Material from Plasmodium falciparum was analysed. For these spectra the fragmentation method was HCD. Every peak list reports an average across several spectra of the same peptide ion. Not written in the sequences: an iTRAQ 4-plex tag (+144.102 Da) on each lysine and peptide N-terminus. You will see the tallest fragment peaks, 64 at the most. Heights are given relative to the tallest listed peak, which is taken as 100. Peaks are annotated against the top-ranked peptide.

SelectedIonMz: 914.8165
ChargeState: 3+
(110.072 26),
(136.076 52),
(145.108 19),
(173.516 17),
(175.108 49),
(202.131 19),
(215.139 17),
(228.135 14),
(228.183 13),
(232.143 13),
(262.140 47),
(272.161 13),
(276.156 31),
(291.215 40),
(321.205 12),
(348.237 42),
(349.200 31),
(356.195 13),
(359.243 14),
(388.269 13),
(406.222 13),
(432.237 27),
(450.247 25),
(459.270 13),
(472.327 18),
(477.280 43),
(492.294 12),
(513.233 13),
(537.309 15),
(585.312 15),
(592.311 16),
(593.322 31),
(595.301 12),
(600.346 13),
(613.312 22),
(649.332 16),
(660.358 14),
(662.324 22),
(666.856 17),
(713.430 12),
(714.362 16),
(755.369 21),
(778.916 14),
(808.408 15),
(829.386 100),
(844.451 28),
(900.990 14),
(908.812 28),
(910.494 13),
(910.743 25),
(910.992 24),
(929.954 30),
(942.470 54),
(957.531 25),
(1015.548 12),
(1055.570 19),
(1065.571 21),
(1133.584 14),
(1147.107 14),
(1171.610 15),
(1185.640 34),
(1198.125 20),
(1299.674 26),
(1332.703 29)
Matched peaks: 291.215: y1 +K, 348.237: y2 +G, 477.280: y3 +E, 592.311: y4 +D, 755.369: y5 +Y, 1185.640: y8 +GTK, 593.322: y8++, 1332.703: y9 +F, 666.856: y9++, 844.451: y12++ +NQL, 900.990: y13++ +L, 957.531: y14++ +I, 1065.571: y16++ +TD, 1147.107: y17++ +Y, 202.131: b1 +G, 349.200: b2 +F, 450.247: b3 +T, 613.312: b4 +Y, 714.362: b5 +T, 829.386: b6 +D, 942.470: b7 +I, 1133.584: b17++, 459.270: y3-H2O, 778.916: y11-NH3++, 432.237: b3-H2O, 595.301: b4-H2O, 321.205: a2, 585.312: a4, 908.812: p-H2O+++, 228.135: int(LN), 356.195: int(LNQ), 513.233: int(FTYT), 537.309: int(TKY), 136.076: imm Y, 145.108: intact tag
Peptide: GFTYTDILNQLFGTKYDEGK - very strong, 99%
Mods: only the fixed ones
Elemental formula: C118[13C]9H192N27[15N]3O37
Calculated mass: 2741.4278 Da
Matched intensity: 61%